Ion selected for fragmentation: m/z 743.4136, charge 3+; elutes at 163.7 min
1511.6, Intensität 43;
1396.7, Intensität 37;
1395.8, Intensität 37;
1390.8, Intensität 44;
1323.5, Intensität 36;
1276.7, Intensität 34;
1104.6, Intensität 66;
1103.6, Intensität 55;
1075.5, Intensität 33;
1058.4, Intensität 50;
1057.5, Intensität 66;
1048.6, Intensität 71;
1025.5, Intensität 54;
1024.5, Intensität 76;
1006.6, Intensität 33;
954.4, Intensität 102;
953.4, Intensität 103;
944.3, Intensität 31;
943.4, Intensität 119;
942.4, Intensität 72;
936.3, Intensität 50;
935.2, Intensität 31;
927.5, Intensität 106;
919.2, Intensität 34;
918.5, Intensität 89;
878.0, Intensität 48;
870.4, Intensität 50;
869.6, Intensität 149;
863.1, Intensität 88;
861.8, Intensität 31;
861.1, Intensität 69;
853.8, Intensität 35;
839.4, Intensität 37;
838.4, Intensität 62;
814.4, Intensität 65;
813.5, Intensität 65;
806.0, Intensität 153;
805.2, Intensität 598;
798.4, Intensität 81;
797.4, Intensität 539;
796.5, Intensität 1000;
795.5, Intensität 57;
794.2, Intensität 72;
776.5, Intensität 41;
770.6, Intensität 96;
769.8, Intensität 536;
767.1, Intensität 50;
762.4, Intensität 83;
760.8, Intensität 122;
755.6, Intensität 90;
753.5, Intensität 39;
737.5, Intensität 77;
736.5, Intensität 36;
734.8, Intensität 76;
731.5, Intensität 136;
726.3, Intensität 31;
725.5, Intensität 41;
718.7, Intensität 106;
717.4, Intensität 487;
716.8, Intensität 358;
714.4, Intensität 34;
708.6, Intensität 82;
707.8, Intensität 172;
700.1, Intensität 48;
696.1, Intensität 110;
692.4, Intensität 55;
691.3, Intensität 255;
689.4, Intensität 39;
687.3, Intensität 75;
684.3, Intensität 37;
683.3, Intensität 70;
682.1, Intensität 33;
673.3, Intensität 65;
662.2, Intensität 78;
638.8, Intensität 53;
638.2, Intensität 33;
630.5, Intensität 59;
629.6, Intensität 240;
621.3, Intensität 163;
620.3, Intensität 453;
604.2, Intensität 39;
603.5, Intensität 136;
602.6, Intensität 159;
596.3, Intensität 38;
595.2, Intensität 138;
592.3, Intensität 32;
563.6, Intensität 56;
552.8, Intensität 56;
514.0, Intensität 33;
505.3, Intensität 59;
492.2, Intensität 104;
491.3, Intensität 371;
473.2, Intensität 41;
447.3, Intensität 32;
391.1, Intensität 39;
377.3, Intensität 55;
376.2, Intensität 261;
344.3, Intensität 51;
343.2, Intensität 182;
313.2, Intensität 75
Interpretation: (tmt)-IPENLPPLTADFAEDK(tmt), probability 99%
Modifications: a TMT 6/10/11-plex tag on the N-terminus and a TMT 6/10/11-plex tag on K16 | Chemical formula: C96[13C]8H164N20[15N]2O31 | Mass error: +2.1 ppm | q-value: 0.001 | Protein: Albumin (ALB, P02769) | Taxon: Bos taurus | Order taken from the database: P2-N4, P6-L8
Labelled peaks: b1+ at 343.2; y1+ at 376.2; y1+ M+1 at 377.3; y2+ at 491.3; y2+ M+1 at 492.2; y3+ at 620.3; y3+ M+1 at 621.3; b10-H2O++ at 629.6; b4+ at 683.3; b4+ M+1 at 684.3; y4+ at 691.3; y4+ M+1 at 692.4; b11++ at 696.1; y11++ at 716.8; b12++ at 769.8; b5+ at 796.5; b5+ M+1 at 797.4; b13++ at 805.2; y5+ at 838.4; y5+ M+1 at 839.4; b14++ at 869.6; b15++ at 927.5; y15++ at 943.4; y6+ at 953.4; y7+ at 1024.5; y7+ M+1 at 1025.5; b8+ at 1103.6; b11+ at 1390.8

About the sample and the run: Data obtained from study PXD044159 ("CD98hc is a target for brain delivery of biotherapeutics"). Derived from Homo sapiens. Digestion of the proteins employed trypsin. Fragmentation: CID; instrument: Orbitrap Fusion. The fragment scans are low resolution (about ±0.5 m/z).